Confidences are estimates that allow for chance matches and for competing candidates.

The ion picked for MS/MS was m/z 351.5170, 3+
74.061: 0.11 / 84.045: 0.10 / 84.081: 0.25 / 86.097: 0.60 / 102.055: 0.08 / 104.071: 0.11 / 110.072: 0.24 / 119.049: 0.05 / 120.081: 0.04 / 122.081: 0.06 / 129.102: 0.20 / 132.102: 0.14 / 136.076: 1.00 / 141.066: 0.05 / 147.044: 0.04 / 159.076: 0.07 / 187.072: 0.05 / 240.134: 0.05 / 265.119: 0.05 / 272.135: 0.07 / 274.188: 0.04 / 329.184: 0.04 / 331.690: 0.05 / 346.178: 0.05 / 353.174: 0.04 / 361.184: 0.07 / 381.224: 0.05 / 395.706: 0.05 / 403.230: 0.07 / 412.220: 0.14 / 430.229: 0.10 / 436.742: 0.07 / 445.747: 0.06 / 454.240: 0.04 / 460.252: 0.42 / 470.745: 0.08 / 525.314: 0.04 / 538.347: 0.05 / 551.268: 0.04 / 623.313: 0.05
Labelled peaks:
ion	m/z
y2 +RV	274.19
y3 +E	403.23
y4 +G	460.25
y5 +Y	623.31
b3 +KEA	329.18
b4 +T	430.23
b2-H2O	240.13
b4-H2O	412.22
immonium T	74.06
immonium E-H2O	84.05
immonium K-NH3	84.08
immonium E	102.06
immonium Y	136.08
Best match: KEATYGERV
Conf.: 99%
Could also be: none
PTMs: none | Formula: C45H73N13O16 | Explained intensity: 50% | Taxon: Homo sapiens | Observed mass: 1051.529 Da

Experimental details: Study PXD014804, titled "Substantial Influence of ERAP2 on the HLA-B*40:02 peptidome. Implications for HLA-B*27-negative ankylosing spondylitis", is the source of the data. Taxonomy: Homo sapiens. Experimental condition: strain: HMy2.C1R transfected with HLA-B*40:02; material: B lymphoblastoid cells; extract: HLA class I-bound peptides (W6/32 immunoaffinity, acid elution). No protease was used to prepare these peptides. Precursors were fragmented using HCD; instrument: Q Exactive.